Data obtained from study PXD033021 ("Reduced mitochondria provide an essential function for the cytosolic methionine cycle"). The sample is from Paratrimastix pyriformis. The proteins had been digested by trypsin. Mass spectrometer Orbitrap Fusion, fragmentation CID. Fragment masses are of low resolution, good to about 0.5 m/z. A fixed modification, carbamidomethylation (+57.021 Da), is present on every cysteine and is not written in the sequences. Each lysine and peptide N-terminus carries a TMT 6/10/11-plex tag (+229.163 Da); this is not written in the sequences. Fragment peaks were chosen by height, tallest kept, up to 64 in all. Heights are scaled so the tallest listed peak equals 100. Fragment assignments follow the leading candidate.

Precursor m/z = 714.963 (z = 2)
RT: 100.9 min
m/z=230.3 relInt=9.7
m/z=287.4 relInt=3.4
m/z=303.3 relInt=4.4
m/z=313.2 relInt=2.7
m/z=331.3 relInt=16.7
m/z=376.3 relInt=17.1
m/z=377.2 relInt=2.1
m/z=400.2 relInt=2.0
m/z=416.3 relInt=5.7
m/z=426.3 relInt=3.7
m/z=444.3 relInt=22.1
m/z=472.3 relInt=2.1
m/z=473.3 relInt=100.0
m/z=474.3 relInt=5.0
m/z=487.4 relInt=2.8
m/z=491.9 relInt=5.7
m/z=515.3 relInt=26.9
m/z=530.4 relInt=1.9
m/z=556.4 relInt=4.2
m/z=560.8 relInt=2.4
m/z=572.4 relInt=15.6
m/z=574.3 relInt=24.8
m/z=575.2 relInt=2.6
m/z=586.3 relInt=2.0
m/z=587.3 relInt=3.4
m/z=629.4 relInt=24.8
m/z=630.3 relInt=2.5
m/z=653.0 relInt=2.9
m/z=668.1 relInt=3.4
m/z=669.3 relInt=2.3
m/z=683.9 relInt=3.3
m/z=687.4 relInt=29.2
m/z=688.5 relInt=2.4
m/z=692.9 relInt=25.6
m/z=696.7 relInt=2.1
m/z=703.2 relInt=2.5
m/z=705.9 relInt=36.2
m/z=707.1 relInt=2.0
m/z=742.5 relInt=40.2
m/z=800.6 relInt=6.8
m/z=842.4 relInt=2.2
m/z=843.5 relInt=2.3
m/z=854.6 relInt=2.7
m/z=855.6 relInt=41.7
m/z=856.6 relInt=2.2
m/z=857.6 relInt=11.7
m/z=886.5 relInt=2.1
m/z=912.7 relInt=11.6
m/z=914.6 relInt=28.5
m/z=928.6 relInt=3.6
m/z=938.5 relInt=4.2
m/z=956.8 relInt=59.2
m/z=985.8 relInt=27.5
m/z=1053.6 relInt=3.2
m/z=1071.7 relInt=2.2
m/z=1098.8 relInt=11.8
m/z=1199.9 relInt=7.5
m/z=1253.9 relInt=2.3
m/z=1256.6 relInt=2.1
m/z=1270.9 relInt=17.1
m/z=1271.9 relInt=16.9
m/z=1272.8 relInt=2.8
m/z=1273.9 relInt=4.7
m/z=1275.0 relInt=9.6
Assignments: a(1) 303.3, b(1) 331.3, y(1) 376.3, y(1) 13C 377.2, a(2) 416.3, b(2)-H2O 426.3, b(2) 444.3, y(2) 473.3, y(2) 13C 474.3, a(3) 487.4, b(3) 515.3, y(3)-H2O 556.4, b(4) 572.4, y(3) 574.3, y(3) 13C 575.2, b(5) 629.4, b(5) 13C 630.3, y(4) 687.4, y(4) 13C 688.5, prec-H2O^2+ 705.9, b(6) 742.5, y(5) 800.6, b(7) 855.6, b(7) 13C 856.6, y(6) 857.6, y(7) 914.6, a(8) 928.6, b(8)-H2O 938.5, b(8) 956.8, y(8) 985.8, b(9) 1053.6, y(9) 1098.8
Proposed sequence: TIAGGILTPK
Assignment confidence: firm, 99%
Molecular formula: C60[13C]8H119N13[15N]2O17 | Theoretical neutral mass: 1427.9117 Da | Cleavages seen: 9 of 9 | Protein: Dihydroxy-2-naphthoate octaprenyltransferase (PAPYR_416, A0ABQ8V251) | Residues: 81-90 | Organism: Paratrimastix pyriformis | Neutral mass: 1427.911 Da